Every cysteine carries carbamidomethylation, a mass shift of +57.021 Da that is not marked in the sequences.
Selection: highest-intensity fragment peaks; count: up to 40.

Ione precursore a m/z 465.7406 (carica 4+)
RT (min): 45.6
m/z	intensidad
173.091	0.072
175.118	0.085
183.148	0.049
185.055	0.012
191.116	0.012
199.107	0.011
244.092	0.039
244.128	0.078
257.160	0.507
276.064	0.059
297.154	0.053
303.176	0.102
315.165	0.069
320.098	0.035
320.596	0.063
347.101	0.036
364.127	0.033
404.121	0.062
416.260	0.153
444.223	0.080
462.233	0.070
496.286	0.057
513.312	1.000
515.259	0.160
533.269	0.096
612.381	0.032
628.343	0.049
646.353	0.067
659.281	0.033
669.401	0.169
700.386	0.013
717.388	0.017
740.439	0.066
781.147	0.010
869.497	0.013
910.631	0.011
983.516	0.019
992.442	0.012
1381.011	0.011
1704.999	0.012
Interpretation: TAAAFALACDQAGVPLQR
Conf.: 99%
Could also be: -
Mods: only the fixed ones
Chemical formula: C80H130N24O25S
Theoretical neutral mass: 1858.9360 Da
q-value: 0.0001
Protein's organism: Mycolicibacterium smegmatis
Precursor neutral mass: 1858.933 Da
Residues whose order the peaks leave open: T1-A2
Peak annotations: 513.312 [y_4], 257.160 [y_4^2+], 669.401 [y_6], 515.259 [b_6-H2O], 416.260 [y_3], 303.176 [y_2], 533.269 [b_6], 175.118 [y_1], 444.223 [b_5-H2O], 244.128 [b_3], 173.091 [b_2], 462.233 [b_5], 315.165 [b_4], 646.353 [b_7], 740.439 [y_7], 404.121 [int CDQ], 276.064 [int CD], 496.286 [y_4-NH3], 297.154 [b_4-H2O], 628.343 [b_7-H2O], 244.092 [int DQ], 347.101 [int ACD], 612.381 [y_5], 983.516 [y_9], 717.388 [b_8], 992.442 [b_10]

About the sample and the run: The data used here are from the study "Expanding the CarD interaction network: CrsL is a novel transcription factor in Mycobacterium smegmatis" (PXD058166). Source organism: Mycolicibacterium smegmatis. Proteins were digested with trypsin. Instrument: Orbitrap Fusion Lumos; fragmentation: HCD.